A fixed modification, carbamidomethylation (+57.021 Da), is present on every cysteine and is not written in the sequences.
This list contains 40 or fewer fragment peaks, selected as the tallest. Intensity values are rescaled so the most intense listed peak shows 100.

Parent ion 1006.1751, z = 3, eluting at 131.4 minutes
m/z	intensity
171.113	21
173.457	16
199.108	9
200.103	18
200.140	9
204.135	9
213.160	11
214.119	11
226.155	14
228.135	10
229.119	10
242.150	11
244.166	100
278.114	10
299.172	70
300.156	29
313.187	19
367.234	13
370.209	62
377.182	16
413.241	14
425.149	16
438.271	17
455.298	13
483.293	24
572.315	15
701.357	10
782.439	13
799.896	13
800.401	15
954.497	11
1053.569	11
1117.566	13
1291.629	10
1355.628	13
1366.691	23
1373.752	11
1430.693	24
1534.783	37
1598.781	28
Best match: GIQALLDAIVNYM[+15.9949]PAPTDVAM[+15.9949]VEGRDPK [high]
Cleavages seen: 11 of 27
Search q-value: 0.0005
Protein match: Elongation factor G (fusA, Q8R602)
Location: 268-295
Species: Fusobacterium nucleatum
Peak identities:
171.113	21	b2
173.457	16	?
199.108	9	internal-PT
200.103	18	internal-QA
200.140	9	?
204.135	9	?
213.160	11	internal-IV
214.119	11	internal-VN
226.155	14	y2-H2O
228.135	10	?
229.119	10	internal-LD
242.150	11	internal-IQ
244.166	100	y2
278.114	10	internal-NY
299.172	70	b3
300.156	29	internal-LDA
313.187	19	internal-IQA
367.234	13	?
370.209	62	b4
377.182	16	internal-VNY
413.241	14	internal-ALLD
425.149	16	internal-NYM[+15.9949]
438.271	17	?
455.298	13	a5
483.293	24	b5
572.315	15	y5
701.357	10	y6
782.439	13	b8
799.896	13	y15^2+
800.401	15	y15^2+ isotope
954.497	11	y9-CH4SO
1053.569	11	y10-CH4SO
1117.566	13	y10
1291.629	10	?
1355.628	13	?
1366.691	23	y13-CH4SO
1373.752	11	?
1430.693	24	y13
1534.783	37	y15-CH4SO
1598.781	28	y15

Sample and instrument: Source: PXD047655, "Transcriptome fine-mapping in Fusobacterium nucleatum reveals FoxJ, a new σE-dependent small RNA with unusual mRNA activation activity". Organism(s): Fusobacterium nucleatum subsp. nucleatum ATCC 23726. Sample conditions: strain: ATCC 23726; material: cells; genome: NZ_CP028109.1. The proteins underwent trypsin digestion. Mass spectrometer: Orbitrap Fusion. Fragmentation method: HCD.